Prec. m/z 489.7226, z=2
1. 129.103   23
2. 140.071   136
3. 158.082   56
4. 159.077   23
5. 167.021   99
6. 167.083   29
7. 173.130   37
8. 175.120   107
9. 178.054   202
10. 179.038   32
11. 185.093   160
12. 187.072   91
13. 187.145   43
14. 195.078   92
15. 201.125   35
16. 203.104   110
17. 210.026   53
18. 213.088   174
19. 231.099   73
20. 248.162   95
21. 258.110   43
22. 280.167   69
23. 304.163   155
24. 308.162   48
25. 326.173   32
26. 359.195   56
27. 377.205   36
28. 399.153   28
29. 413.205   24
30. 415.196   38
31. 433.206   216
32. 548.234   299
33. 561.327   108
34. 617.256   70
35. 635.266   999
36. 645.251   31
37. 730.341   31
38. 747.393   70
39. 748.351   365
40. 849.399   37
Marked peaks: 175.120 y1, 304.163 y2, 433.206 y3, 548.234 y4, 635.266 y5, 748.351 y6, 849.399 y7, 231.099 b2, 415.196 y3-H2O, 617.256 y5-H2O, 730.341 y6-H2O, 213.088 b2-H2O, 326.173 b3-H2O, 413.205 b4-H2O, 203.104 a2, 173.130 int LS-CO, 201.125 int LS
Leading candidate: ETLSDEER
Estimated probability: 0.99
Mods: none | Chemical formula: C38H63N11O19 | Precursor mass error: +0.5 ppm | Explained intensity: 63% | Backbone bonds with an ion: 7 of 7 | Observed mass: 977.431 Da | Order taken from the database: none

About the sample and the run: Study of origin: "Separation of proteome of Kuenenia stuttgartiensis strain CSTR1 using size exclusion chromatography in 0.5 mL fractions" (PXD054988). The biological source of the sample is Candidatus Kuenenia stuttgartensis. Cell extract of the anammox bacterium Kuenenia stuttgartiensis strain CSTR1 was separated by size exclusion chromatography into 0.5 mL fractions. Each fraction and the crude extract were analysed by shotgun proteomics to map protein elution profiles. Sample details: run type: fraction series; strain: CSTR1; material: cell extract; extract: size exclusion fraction F4 (0.5 mL); fraction: F4. Enzymatic digestion was performed using trypsin. Data were collected with HCD fragmentation on Orbitrap Fusion.